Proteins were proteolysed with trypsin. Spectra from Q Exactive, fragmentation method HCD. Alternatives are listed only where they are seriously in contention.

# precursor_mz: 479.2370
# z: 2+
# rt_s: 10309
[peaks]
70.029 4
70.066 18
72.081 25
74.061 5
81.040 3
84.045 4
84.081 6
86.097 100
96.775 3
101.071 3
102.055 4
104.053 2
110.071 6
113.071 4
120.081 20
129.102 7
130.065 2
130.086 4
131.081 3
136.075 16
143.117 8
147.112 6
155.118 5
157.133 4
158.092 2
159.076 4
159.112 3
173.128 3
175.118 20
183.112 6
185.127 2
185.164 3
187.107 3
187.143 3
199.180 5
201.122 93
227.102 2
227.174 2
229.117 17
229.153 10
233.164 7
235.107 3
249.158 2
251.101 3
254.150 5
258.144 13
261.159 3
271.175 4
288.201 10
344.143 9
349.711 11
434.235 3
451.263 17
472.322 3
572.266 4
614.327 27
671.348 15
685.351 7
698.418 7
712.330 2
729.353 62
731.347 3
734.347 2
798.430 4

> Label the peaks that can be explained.
m/z 86.10: immonium L/I
m/z 136.08: immonium Y
m/z 158.09: y1-NH3
m/z 175.12: y1
m/z 201.12: a2
m/z 229.12: b2
m/z 271.18: y2-NH3
m/z 288.20: y2
m/z 344.14: b3
m/z 434.24: y3-NH3
m/z 451.26: y3
m/z 614.33: y4
m/z 712.33: y5-NH3
m/z 729.35: y5

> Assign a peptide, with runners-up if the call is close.
  DLDYYLR (99%)

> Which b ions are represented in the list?
b2 and b3.

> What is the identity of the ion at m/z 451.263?
Ion y3 is the peak at m/z 451.263: the last 3 residues (YLR), charge 1+.